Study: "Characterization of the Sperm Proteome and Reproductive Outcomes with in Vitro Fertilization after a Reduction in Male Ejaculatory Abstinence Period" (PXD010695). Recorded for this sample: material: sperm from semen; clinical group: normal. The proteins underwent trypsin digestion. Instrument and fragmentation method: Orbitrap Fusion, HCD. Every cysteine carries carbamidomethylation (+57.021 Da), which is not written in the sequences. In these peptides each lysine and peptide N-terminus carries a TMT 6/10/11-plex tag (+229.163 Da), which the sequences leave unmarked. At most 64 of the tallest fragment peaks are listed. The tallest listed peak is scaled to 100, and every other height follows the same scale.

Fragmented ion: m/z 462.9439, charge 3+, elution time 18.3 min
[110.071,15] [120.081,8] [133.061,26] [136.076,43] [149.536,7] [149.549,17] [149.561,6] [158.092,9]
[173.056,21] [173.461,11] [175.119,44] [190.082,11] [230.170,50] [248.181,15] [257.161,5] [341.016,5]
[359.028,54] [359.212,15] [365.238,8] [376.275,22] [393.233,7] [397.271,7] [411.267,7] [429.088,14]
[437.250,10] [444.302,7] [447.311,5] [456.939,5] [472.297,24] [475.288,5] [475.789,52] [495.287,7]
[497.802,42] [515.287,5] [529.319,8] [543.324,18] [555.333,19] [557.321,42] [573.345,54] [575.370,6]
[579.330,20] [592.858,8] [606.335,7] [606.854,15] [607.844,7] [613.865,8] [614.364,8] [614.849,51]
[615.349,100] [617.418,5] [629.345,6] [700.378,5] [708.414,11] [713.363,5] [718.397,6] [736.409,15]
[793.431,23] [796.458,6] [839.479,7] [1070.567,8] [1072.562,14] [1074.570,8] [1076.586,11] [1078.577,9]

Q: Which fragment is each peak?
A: y1 (175.119) | y3 (437.250) | y5 (713.363) | b3++ (411.267) | b4++ (475.789) | b5++ (557.321) | b6++ (606.854) | y1-NH3 (158.092) | y2-NH3 (257.161) | parent-H2O+++ (456.939) | F immonium (120.081) | Y immonium (136.076) | cleaved tag (230.170)

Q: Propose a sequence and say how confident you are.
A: SKFEYVR
How sure: high, 98%